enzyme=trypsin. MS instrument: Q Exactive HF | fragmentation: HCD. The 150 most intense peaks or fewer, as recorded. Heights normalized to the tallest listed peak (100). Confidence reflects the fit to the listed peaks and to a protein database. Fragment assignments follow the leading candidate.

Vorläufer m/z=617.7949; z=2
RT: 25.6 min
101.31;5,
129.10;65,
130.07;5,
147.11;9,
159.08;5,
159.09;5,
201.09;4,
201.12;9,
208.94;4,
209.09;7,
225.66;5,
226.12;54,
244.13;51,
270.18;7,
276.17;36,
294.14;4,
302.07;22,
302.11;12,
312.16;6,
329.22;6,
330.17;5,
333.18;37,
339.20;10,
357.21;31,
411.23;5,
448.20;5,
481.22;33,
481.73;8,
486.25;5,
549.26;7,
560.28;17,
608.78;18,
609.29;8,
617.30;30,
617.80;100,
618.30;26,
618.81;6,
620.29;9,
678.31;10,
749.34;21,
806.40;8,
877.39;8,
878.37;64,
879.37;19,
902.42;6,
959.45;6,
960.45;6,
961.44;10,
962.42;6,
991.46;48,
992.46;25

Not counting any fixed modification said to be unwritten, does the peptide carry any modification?
Yes; deamidation on N8.

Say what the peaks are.
y1-18 = 129.10, y1 = 147.11, int EA = 201.09, b2-18 = 226.12, b2 = 244.13, a3 = 329.22, y3 = 333.18, b3-18 = 339.20, b3 = 357.21, y4 = 448.20, b4 = 486.25, y5 = 549.26, y10(2+) = 560.28, precursor-18(2+) = 608.78, precursor-18(2+) 13C = 609.29, precursor(2+) = 617.80, precursor(2+) 13C = 618.30, precursor(2+) 13C2 = 618.81, y6 = 620.29, y7 = 749.34, y8 = 878.37, y8 13C = 879.37, b8 = 902.42, b9 = 959.45, b9 13C = 960.45, y9 = 991.46, y9 13C = 992.46

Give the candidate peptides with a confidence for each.
DKIEEATN(deam)GEK - very high

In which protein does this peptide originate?
DNA-binding response regulator (BSQ49_10245, A0A3S6QR55, Liquorilactobacillus hordei), residues 204 to 214.

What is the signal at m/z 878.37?
The peak at m/z 878.37 is y8: the last 8 residues (EEATNGEK), charge 1+.

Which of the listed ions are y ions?
y1, y3, y4, y5, y6, y7, y8, y9 and y10.

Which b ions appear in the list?
b2, b3, b4, b8 and b9.